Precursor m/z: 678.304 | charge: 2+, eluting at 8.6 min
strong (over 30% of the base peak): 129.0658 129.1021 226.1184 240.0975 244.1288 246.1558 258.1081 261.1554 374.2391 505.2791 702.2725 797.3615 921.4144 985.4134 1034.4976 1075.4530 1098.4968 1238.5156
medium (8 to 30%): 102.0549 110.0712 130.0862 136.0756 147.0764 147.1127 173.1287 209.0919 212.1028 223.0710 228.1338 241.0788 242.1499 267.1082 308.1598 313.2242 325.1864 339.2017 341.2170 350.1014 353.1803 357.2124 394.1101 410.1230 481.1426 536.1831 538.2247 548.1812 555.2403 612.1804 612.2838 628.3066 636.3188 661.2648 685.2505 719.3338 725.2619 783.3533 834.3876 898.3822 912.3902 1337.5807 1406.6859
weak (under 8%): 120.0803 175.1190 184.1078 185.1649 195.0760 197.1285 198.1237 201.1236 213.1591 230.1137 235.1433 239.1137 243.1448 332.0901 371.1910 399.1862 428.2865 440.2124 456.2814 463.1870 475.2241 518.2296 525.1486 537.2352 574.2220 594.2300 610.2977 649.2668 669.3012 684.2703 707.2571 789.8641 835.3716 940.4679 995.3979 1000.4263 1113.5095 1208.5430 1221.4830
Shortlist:
#1 EQLSDM[Oxidation]MMINK - 50%
#2 EQLSDM[Oxidation]MMLNK - 50%
Observed mass: 1354.593 Da
Fragment matches, assuming the first: {"a1": 102.0549, "y1-H2O": 129.1021, "y1-NH3": 130.0862, "y1": 147.1127, "int(LS-CO)": 173.1287, "int(LS)": 201.1236, "int(IN)": 228.1338, "a2": 230.1137, "b2-H2O": 240.0975, "b2-NH3": 241.0788, "int(QL)": 242.1499, "y2-H2O": 243.1448, "y2-NH3": 244.1288, "b2": 258.1081, "y2": 261.1554, "int(SDM[Oxidation]-H2O)": 332.0901, "int(SDM[Oxidation])": 350.1014, "b3-H2O": 353.1803, "y3-NH3": 357.2124, "b3": 371.1910, "y3": 374.2391, "int(DM[Oxidation]M)": 394.1101, "int(M[Oxidation]MM)": 410.1230, "b4-H2O": 440.2124, "int(LSDM[Oxidation])": 463.1870, "int(SDM[Oxidation]M)": 481.1426, "y4": 505.2791, "int(DM[Oxidation]MM)": 525.1486, "b5-H2O": 555.2403, "y5": 636.3188, "precursor-H2O^2+": 669.3012, "b6-H2O": 702.2725, "y6": 783.3533, "y7-CH4SO": 834.3876, "y7": 898.3822, "y8-CH4SO": 921.4144, "y8": 985.4134, "y9-CH4SO": 1034.4976, "y9": 1098.4968, "y10-H2O": 1208.5430}

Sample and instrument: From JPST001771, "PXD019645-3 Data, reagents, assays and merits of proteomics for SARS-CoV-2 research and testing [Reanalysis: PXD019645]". Conditions of this sample: material: cells. Peptides were produced with trypsin as the protease. MS/MS acquired on Orbitrap Fusion Lumos.